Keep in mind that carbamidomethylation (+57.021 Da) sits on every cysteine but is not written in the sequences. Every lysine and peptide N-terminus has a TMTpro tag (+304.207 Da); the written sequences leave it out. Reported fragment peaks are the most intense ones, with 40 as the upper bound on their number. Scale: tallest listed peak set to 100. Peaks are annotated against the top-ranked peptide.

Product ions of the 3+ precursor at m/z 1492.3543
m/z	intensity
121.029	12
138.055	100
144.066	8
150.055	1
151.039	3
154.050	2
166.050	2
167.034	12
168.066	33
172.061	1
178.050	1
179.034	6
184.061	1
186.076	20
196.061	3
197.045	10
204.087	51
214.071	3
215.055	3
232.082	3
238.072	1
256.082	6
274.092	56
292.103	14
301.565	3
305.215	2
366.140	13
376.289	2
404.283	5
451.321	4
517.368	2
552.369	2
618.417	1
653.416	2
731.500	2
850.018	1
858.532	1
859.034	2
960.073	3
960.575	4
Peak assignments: 138.055 = ox HexNAc fragment | 274.092 = ox NeuAc-H2O | 204.087 = ox HexNAc | 168.066 = ox HexNAc-2H2O | 186.076 = ox HexNAc-H2O | 292.103 = ox NeuAc | 366.140 = ox HexHexNAc | 144.066 = ox HexNAc fragment | 404.283 = b1 | 960.575 = Y1^2+ isotope | 451.321 = y1 | 960.073 = Y1^2+ | 517.368 = b2 | 859.034 = Y0^2+ isotope | 653.416 = y3 | 376.289 = a1 | 305.215 = whole tag | 552.369 = y2 | 731.500 = b4 | 618.417 = b3 | 858.532 = Y0^2+
Assignment: VLTLANFTTK with an N-glycan of about 2758 Da, composition not settled, taking the precursor as the M+1 isotope peak
Estimated confidence: probable
Close rivals: none found
Neutral mass: 4474.041 Da

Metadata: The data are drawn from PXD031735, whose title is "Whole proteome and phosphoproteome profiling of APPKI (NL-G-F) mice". The material is from Mus musculus. The protease used was trypsin. The instrument in this experiment was Q Exactive HF; ions were fragmented by HCD.